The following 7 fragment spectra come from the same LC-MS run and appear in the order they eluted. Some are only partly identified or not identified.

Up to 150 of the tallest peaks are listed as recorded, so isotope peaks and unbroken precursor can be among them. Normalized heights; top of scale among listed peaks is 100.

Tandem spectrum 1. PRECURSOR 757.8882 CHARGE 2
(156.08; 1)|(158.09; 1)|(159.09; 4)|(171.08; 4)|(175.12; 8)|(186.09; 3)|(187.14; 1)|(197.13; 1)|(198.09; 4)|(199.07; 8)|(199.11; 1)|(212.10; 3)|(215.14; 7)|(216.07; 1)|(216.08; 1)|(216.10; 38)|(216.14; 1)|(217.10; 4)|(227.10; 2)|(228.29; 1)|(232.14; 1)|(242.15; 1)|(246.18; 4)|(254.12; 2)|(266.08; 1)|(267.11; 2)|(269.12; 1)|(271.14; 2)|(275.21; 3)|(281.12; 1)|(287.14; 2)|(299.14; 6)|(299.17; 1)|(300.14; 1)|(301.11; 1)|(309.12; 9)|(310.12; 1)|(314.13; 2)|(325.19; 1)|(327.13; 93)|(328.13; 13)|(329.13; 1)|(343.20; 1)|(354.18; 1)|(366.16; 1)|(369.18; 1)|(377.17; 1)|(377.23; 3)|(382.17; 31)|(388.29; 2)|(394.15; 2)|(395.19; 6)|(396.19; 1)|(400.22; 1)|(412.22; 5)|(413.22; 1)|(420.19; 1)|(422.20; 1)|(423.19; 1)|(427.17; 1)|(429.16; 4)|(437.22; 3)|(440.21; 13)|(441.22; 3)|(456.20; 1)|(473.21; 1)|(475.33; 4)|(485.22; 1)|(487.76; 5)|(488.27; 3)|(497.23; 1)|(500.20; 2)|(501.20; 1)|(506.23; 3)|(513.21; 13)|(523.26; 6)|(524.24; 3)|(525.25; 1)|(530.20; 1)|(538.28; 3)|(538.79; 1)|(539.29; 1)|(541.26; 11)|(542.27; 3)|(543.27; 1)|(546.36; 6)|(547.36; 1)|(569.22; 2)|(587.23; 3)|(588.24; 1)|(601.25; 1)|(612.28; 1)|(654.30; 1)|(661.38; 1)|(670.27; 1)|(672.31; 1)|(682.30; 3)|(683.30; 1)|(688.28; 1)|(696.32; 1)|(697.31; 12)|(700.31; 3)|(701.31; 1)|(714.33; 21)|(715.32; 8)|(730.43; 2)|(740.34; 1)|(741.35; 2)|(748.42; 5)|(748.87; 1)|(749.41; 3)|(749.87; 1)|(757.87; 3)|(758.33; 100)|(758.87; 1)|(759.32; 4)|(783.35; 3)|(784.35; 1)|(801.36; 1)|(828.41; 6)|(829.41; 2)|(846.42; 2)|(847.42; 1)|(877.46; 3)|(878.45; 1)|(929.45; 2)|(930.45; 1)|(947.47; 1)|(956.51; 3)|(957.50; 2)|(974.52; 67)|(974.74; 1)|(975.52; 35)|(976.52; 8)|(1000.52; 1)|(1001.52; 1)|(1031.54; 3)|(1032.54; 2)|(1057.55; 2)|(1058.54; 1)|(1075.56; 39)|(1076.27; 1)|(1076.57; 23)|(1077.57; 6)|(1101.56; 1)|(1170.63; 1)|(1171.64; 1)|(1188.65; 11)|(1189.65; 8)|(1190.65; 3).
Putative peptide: (+26)-DGQITPESDASLKK - 75% or anything else - 25%
Peak labels: internal GQ-CO at 158.09; a2 at 171.08; internal GQ at 186.09; internal IT-CO at 187.14; internal IT-H2O at 197.13; b2 at 199.07; internal TP at 199.11; internal IT at 215.14; internal PE at 227.10; internal QI at 242.15; y2 at 275.21; a3 at 299.14; internal GQI at 299.17; a3 isotope at 300.14; b3-H2O at 309.12; b3-H2O isotope at 310.12; internal PES at 314.13; internal QIT-H2O at 325.19; b3 at 327.13; b3 isotope at 328.13; b3 2nd isotope at 329.13; internal QIT at 343.20; y3 at 388.29; internal GQIT at 400.22; a4 at 412.22; a4 isotope at 413.22; b4-H2O at 422.20; b4-NH3 at 423.19; internal PESD at 429.16; b4 at 440.21; b4 isotope at 441.22; y4 at 475.33; y9 2+ at 487.76; y9 2+ isotope at 488.27; internal PESDA at 500.20; b5-H2O at 523.26; y10 2+ at 538.28; y10 2+ isotope at 538.79; y10 2+ 2nd isotope at 539.29; b5 at 541.26; b5 isotope at 542.27; b5 2nd isotope at 543.27; y5 at 546.36; y5 isotope at 547.36; internal PESDAS at 587.23; internal PESDAS isotope at 588.24; y6 at 661.38; y7 at 748.42; y8 at 877.46; y9-H2O at 956.51; y9 at 974.52; y9 isotope at 975.52; y9 2nd isotope at 976.52; y10-H2O at 1057.55; y10-NH3 at 1058.54; y10 at 1075.56; y10 isotope at 1076.57; y10 2nd isotope at 1077.57; y11 at 1188.65; y11 isotope at 1189.65; y11 2nd isotope at 1190.65

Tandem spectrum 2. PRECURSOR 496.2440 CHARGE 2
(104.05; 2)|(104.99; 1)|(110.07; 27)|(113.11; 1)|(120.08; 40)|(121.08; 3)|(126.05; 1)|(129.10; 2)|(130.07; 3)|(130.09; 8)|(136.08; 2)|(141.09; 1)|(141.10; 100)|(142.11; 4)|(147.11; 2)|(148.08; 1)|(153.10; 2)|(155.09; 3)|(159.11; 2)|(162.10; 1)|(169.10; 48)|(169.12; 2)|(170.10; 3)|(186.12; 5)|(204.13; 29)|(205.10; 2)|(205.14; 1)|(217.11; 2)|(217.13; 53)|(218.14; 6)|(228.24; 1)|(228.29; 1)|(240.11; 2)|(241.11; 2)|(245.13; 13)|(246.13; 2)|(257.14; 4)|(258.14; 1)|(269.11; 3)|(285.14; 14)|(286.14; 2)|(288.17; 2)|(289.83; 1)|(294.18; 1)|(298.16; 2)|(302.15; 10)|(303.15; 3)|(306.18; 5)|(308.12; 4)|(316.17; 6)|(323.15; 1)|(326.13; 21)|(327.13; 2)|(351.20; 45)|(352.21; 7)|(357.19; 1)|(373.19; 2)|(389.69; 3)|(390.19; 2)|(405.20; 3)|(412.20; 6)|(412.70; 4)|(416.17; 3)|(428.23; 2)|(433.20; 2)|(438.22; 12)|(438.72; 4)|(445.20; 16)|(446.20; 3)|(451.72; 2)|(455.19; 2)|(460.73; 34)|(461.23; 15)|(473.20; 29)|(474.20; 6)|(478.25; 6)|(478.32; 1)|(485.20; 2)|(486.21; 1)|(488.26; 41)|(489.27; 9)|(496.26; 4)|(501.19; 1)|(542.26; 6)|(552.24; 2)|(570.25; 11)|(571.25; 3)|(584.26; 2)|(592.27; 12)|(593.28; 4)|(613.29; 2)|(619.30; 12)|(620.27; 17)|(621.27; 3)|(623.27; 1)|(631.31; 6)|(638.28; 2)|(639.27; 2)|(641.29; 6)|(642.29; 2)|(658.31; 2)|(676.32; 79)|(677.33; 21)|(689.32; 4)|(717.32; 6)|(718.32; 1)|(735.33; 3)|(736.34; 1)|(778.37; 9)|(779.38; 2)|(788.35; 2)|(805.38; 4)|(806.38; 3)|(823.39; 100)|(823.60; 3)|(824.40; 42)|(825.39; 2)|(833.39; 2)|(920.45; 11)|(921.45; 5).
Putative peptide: none found

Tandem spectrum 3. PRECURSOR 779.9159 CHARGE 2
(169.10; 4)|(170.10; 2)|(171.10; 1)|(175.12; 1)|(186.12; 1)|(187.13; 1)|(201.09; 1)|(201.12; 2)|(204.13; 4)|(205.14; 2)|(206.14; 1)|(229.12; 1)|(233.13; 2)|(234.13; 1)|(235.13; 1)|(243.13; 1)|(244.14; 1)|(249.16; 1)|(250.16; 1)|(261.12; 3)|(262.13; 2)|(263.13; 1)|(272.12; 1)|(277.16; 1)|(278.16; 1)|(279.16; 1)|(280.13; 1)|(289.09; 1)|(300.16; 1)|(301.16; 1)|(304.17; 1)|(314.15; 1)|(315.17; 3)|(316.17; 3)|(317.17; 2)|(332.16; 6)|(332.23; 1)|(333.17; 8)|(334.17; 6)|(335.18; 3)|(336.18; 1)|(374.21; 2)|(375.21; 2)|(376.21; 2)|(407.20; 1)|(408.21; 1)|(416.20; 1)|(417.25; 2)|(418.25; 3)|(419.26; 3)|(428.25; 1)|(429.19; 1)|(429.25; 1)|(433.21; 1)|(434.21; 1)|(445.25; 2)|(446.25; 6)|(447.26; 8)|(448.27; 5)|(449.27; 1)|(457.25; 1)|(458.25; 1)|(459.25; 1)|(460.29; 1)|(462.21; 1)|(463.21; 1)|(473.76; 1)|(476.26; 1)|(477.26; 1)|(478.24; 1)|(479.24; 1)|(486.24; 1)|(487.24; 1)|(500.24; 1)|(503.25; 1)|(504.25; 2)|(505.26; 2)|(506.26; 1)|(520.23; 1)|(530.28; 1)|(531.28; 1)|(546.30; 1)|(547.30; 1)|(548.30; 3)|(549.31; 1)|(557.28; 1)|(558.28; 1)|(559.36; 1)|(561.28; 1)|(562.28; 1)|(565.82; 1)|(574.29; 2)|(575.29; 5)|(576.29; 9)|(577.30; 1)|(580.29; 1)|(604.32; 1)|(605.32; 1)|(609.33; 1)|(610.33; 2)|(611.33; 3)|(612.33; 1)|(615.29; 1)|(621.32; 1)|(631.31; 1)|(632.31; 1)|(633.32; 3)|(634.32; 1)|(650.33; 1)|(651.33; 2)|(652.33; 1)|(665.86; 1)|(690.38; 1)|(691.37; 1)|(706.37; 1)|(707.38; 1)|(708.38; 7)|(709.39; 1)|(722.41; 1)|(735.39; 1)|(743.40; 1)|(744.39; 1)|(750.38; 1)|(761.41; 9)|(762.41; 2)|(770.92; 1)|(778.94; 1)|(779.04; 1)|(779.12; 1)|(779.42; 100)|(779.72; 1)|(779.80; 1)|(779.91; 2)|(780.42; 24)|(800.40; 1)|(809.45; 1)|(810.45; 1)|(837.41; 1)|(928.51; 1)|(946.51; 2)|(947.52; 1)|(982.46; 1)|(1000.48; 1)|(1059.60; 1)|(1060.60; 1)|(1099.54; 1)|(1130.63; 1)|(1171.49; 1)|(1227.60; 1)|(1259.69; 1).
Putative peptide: DLAEAIHSYVQKK(cam) - 40% or anything else - 60%
Peak labels: y1-H2O at 186.12; y1-H2O isotope at 187.13; a2 at 201.12; y1 at 204.13; b2 at 229.12; b3 at 300.16; b3 isotope at 301.16; y2 at 332.23; y3 at 460.29; y7 2+ at 473.76; b5 at 500.24; y4 at 559.36; y9 2+ at 565.82; y11 2+ at 665.86; b7 at 750.38; p-H2O 2+ at 770.92; p 2+ at 779.91; y6 at 809.45; y6 isotope at 810.45; b8 at 837.41; y7-H2O at 928.51; y7 at 946.51; y7 isotope at 947.52; b9-H2O at 982.46; b9 at 1000.48; y8 at 1059.60; y8 isotope at 1060.60; b10 at 1099.54; y9 at 1130.63; b11 at 1227.60; y10 at 1259.69

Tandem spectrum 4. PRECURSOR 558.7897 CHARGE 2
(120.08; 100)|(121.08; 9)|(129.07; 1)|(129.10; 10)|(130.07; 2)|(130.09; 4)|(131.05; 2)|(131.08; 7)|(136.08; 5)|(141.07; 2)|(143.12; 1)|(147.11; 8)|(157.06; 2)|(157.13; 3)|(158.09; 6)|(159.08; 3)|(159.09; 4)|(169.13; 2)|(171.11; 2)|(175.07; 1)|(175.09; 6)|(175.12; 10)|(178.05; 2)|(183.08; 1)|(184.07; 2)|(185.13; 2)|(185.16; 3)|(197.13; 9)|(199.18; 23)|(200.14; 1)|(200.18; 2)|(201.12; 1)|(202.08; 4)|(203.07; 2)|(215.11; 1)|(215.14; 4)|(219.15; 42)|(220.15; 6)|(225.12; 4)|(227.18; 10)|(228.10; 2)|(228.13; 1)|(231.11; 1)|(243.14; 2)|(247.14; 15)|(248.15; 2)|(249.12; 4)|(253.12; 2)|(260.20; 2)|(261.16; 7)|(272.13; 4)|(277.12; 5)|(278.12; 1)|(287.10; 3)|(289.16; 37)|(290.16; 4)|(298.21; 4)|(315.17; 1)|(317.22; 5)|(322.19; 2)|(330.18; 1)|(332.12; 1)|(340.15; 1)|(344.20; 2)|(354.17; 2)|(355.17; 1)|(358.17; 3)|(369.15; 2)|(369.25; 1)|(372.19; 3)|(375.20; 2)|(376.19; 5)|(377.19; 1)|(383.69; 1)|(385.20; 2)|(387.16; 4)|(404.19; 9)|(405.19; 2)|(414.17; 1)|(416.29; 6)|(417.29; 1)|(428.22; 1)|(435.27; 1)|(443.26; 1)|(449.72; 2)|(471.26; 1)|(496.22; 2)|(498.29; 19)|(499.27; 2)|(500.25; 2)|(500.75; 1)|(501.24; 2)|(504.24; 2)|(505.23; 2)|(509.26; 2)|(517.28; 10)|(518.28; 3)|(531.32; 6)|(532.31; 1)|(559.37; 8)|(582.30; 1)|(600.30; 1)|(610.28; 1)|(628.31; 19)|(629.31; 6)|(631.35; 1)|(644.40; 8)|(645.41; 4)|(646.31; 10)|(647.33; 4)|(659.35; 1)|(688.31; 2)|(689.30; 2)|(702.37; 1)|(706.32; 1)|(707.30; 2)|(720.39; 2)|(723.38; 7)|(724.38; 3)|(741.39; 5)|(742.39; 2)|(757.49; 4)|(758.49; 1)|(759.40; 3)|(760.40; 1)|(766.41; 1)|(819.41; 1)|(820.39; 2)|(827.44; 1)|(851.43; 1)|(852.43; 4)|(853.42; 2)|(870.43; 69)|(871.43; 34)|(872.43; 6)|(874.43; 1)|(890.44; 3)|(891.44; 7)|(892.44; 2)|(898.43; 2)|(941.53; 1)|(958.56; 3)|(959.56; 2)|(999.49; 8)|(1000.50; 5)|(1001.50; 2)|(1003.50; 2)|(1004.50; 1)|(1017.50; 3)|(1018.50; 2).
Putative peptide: VFEIE(-h2o)IDGGR - 80% or anything else - 20%
Peak labels: imm. F at 120.08; imm. F isotope at 121.08; y1-NH3 at 158.09; y1 at 175.12; internal IE(-h2o)-CO at 197.13; y2-NH3 at 215.11; internal EI-CO at 215.14; a2 at 219.15; a2 isotope at 220.15; internal IE(-h2o) at 225.12; internal EI at 243.14; b2 at 247.14; b2 isotope at 248.15; internal FE-CO at 249.12; y3-NH3 at 272.13; internal FE at 277.12; internal FE isotope at 278.12; y3 at 289.16; y3 isotope at 290.16; internal E(-h2o)ID at 340.15; internal EIE(-h2o) at 354.17; internal EIE(-h2o) isotope at 355.17; b3-H2O at 358.17; b3 at 376.19; b3 isotope at 377.19; y4-NH3 at 387.16; y4 at 404.19; y4 isotope at 405.19; b4-H2O at 471.26; y5-H2O at 499.27; y5-NH3 at 500.25; y9 2+ at 509.26; y5 at 517.28; y5 isotope at 518.28; b5 at 600.30; y6 at 628.31; y6 isotope at 629.31; y7-H2O at 723.38; y7-H2O isotope at 724.38; y7 at 741.39; y7 isotope at 742.39; y8-H2O at 852.43; y8 at 870.43; y8 isotope at 871.43; y8 2nd isotope at 872.43; y9-H2O at 999.49; y9-H2O isotope at 1000.50; y9-H2O 2nd isotope at 1001.50; y9 at 1017.50; y9 isotope at 1018.50

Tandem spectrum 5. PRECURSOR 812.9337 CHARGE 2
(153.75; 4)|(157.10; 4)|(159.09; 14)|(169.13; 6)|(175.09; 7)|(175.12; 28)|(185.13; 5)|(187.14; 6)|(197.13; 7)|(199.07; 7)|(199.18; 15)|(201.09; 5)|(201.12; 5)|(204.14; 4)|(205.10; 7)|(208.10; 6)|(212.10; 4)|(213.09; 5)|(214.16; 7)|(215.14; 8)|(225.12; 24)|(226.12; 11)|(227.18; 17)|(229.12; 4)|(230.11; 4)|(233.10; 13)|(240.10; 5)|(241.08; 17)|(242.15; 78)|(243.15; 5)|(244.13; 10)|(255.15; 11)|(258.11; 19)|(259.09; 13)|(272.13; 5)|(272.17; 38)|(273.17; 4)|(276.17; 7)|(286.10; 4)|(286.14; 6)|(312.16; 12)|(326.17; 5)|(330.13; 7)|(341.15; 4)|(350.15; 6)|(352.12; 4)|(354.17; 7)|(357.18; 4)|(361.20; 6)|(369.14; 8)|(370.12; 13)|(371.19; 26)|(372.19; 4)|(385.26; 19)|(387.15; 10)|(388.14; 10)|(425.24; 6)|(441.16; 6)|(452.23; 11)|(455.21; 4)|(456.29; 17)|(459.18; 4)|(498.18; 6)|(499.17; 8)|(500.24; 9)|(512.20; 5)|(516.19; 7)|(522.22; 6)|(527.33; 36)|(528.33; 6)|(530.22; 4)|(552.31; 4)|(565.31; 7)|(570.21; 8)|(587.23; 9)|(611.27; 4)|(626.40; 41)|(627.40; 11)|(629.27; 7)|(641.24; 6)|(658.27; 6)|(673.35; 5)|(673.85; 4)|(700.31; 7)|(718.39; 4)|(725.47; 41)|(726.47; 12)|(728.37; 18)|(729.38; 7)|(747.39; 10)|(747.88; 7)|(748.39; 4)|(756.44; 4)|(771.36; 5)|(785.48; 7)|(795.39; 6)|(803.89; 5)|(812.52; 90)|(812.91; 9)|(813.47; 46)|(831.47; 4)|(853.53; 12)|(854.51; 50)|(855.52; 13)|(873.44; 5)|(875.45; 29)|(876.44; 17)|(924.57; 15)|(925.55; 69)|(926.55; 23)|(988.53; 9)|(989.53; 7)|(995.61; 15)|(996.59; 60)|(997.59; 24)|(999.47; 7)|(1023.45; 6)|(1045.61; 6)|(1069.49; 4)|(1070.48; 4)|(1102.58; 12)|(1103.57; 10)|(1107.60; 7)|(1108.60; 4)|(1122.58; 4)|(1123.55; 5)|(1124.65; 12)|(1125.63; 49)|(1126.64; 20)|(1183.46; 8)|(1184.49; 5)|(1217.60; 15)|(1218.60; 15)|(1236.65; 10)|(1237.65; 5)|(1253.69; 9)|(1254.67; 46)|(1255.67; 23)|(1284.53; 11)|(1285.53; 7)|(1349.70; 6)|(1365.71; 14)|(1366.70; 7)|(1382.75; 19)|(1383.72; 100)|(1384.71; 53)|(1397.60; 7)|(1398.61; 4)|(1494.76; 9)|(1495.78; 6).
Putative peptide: IQEEEAAQ(deam)VVAALPR - 99%
Peak labels: y1 at 175.12; internal AL at 185.13; internal EA at 201.09; internal Q(deam)V-CO at 201.12; a2 at 214.16; b2-NH3 at 225.12; internal Q(deam)V at 229.12; internal QE-CO at 230.11; internal QE-H2O at 240.10; internal EE-H2O at 241.08; b2 at 242.15; b2 isotope at 243.15; y2-NH3 at 255.15; internal QE at 258.11; internal EE at 259.09; y2 at 272.17; y2 isotope at 273.17; internal EEA at 330.13; b3-NH3 at 354.17; internal QEE-H2O at 369.14; internal EEE-H2O at 370.12; b3 at 371.19; y3 at 385.26; internal QEE at 387.15; internal EEE at 388.14; y4 at 456.29; internal EEEA at 459.18; b4 at 500.24; internal QEEE at 516.19; y5 at 527.33; b5-H2O at 611.27; y6 at 626.40; y6 isotope at 627.40; b5 at 629.27; b6 at 700.31; y7 at 725.47; y7 isotope at 726.47; y14-H2O 2+ at 747.39; b7 at 771.36; y8 at 854.51; y8 isotope at 855.52; y9 at 925.55; y9 isotope at 926.55; y10 at 996.59; y10 isotope at 997.59; b9 at 999.47; y11 at 1125.63; y11 isotope at 1126.64; y12-H2O at 1236.65; y12-H2O isotope at 1237.65; y12 at 1254.67; y12 isotope at 1255.67; y13-H2O at 1365.71; y13 at 1383.72; y13 isotope at 1384.71; y14-NH3 at 1494.76

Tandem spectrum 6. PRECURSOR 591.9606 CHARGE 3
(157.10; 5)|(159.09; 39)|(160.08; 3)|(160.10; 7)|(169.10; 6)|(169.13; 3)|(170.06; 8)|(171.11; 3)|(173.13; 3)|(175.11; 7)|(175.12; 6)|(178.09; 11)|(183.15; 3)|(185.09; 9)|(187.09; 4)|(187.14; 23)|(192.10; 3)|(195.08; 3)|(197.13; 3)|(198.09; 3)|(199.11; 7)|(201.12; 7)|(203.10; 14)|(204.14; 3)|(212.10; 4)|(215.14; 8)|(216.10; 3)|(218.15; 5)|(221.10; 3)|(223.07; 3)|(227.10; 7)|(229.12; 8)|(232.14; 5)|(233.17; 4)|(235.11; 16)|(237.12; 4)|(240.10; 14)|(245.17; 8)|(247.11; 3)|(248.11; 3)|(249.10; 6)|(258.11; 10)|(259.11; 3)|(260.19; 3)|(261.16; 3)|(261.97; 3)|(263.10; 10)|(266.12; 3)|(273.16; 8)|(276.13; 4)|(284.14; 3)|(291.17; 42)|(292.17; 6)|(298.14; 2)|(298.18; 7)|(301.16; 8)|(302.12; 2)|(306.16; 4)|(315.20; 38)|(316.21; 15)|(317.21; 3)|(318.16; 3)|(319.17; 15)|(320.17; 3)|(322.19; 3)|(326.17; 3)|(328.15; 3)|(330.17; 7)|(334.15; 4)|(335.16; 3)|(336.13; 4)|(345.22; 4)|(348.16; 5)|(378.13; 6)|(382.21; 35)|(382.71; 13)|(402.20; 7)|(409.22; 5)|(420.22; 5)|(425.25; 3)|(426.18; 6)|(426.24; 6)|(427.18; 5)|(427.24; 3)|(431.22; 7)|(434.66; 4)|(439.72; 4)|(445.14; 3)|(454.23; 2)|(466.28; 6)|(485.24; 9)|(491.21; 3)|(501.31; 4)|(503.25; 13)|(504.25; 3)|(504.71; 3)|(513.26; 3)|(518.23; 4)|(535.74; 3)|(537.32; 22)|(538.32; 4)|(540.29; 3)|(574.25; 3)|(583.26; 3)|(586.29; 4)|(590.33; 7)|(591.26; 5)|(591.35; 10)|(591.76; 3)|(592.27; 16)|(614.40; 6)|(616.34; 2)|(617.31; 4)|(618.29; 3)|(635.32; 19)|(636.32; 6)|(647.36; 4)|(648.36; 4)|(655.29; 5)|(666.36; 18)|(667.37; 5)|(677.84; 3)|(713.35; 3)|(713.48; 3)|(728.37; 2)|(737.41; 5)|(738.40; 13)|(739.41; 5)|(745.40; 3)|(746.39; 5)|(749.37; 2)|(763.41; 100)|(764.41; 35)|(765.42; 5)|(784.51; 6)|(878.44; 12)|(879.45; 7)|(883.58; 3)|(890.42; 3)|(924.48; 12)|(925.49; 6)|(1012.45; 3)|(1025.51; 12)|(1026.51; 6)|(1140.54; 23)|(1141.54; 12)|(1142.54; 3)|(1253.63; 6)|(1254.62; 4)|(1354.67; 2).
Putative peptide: (ac)-LYTTIDFDPEAYRK - 85% or anything else - 15%
Peak labels: a2 at 291.17; a2 isotope at 292.17; internal PEA at 298.14; b2-H2O at 301.16; b2 at 319.17; b2 isotope at 320.17; internal TID at 330.17; internal DFD at 378.13; y6 2+ at 382.21; y6 2+ isotope at 382.71; b3-H2O at 402.20; b3 at 420.22; internal TTID at 431.22; y7 2+ at 439.72; y3 at 466.28; b4-H2O at 503.25; b4-H2O isotope at 504.25; y8 2+ at 513.26; y4 at 537.32; y4 isotope at 538.32; p-NH3 3+ at 586.29; b5-H2O at 616.34; y5-H2O at 648.36; y5 at 666.36; y5 isotope at 667.37; y11 2+ at 677.84; y12 2+ at 728.37; y6-H2O at 745.40; y6-NH3 at 746.39; b6 at 749.37; y6 at 763.41; y6 isotope at 764.41; y6 2nd isotope at 765.42; y7 at 878.44; y7 isotope at 879.45; y8 at 1025.51; y8 isotope at 1026.51; y9 at 1140.54; y9 isotope at 1141.54; y9 2nd isotope at 1142.54; y10 at 1253.63; y10 isotope at 1254.62; y11 at 1354.67

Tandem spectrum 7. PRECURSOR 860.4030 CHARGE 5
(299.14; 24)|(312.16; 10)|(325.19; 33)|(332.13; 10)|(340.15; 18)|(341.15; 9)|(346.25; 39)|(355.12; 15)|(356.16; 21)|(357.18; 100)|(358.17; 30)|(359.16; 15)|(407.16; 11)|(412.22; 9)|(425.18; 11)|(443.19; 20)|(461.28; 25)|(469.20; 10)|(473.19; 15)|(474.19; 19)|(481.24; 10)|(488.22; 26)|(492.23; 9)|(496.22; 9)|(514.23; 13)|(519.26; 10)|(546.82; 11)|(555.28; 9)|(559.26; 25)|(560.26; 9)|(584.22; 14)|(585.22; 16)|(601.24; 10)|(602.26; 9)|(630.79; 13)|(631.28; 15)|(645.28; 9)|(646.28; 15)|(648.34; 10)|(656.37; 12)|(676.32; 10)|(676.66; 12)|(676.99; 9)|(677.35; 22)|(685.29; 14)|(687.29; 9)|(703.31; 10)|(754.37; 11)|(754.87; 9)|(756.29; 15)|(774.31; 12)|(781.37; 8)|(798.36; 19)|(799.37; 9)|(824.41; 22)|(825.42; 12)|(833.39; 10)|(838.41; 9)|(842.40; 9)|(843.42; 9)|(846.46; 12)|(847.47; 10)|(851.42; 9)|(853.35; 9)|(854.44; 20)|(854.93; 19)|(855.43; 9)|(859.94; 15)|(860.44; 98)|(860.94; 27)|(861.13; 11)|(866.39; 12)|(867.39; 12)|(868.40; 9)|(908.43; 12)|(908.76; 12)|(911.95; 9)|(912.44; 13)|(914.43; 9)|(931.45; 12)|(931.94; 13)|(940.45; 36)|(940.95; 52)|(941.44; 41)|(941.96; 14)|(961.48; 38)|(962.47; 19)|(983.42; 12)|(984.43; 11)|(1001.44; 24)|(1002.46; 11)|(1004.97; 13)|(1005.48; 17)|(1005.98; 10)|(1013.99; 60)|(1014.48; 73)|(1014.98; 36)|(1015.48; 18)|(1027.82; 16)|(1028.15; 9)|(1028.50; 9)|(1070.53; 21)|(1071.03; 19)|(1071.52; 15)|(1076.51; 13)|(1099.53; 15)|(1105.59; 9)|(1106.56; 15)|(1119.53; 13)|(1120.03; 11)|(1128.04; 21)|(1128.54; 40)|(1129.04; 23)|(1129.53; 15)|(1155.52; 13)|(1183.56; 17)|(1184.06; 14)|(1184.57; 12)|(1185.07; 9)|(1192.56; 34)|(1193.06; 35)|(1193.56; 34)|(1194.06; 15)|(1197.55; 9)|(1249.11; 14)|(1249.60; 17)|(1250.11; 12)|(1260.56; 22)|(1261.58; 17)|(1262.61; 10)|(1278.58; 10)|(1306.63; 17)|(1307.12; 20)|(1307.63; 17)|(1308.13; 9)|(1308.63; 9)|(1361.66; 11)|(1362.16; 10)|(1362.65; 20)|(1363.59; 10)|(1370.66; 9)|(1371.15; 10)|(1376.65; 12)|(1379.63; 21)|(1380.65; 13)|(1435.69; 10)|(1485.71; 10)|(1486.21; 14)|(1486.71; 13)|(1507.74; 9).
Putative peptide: NIEMASGPNSPVQTEQDIEDIFGDSLKTW(ox)DHFTDDAKK picked at isotope +3 - 98%
Peak labels: internal PNS at 299.14; internal PVQ at 325.19; internal EMA at 332.13; b3-NH3 at 340.15; internal QTE-H2O at 341.15; y3 at 346.25; internal SGPN at 356.16; b3 at 357.18; internal QTE at 359.16; internal SPVQ at 412.22; y4 at 461.28; internal DIED at 473.19; internal TEQD at 474.19; y8 2+ at 481.24; b4 at 488.22; internal PVQTE at 555.28; b5 at 559.26; b5 isotope at 560.26; y10-H2O 2+ at 630.79; y10-NH3 2+ at 631.28; b6 at 646.28; y17 3+ at 676.32; y17 3+ isotope at 676.66; y17 3+ 2nd isotope at 676.99; y6 at 677.35; b7-H2O at 685.29; b7 at 703.31; y12 2+ at 754.37; y12 2+ isotope at 754.87; y7 at 824.41; y7 isotope at 825.42; y14 2+ at 854.44; y14 2+ isotope at 854.93; y14 2+ 2nd isotope at 855.43; b9 at 914.43; y16-H2O 2+ at 931.45; y16-NH3 2+ at 931.94; y16 2+ at 940.45; y16 2+ isotope at 940.95; y16 2+ 2nd isotope at 941.44; y8 at 961.48; y8 isotope at 962.47; b10-H2O at 983.42; b10-H2O isotope at 984.43; b10 at 1001.44; y17-H2O 2+ at 1004.97; y17-H2O 2+ isotope at 1005.48; y17-H2O 2+ 2nd isotope at 1005.98; y17 2+ at 1013.99; y17 2+ isotope at 1014.48; y17 2+ 2nd isotope at 1014.98; y17 2+ 3rd isotope at 1015.48; y18 2+ at 1070.53; y18 2+ isotope at 1071.03; y9 at 1076.51; y19-NH3 2+ at 1119.53; y19-NH3 2+ isotope at 1120.03; y19 2+ at 1128.04; y19 2+ isotope at 1128.54; y19 2+ 2nd isotope at 1129.04; y20-H2O 2+ at 1183.56; y20-H2O 2+ isotope at 1184.06; y20-H2O 2+ 2nd isotope at 1184.57; y20-H2O 2+ 3rd isotope at 1185.07; y20 2+ at 1192.56; y20 2+ isotope at 1193.06; y20 2+ 2nd isotope at 1193.56; y20 2+ 3rd isotope at 1194.06; b12 at 1197.55; y21 2+ at 1249.11; y21 2+ isotope at 1249.60; y10-H2O at 1260.56; y10 at 1278.58; y22 2+ at 1306.63; y23-H2O 2+ at 1361.66; y23-H2O 2+ isotope at 1362.16; y23 2+ at 1370.66; y11 at 1379.63; y25 2+ at 1485.71; y25 2+ isotope at 1486.21; y25 2+ 2nd isotope at 1486.71; y12 at 1507.74

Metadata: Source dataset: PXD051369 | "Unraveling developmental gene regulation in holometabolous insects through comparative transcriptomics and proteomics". Material from Bombyx mori was analysed. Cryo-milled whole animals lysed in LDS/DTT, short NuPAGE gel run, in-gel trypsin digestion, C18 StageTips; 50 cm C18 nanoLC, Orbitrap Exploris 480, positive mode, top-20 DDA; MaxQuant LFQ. Sample details: material: whole animal; time: egg, freshly laid (white); stage: egg. Proteolysis: trypsin. The spectra come from Orbitrap Exploris 480, and fragmentation was by HCD.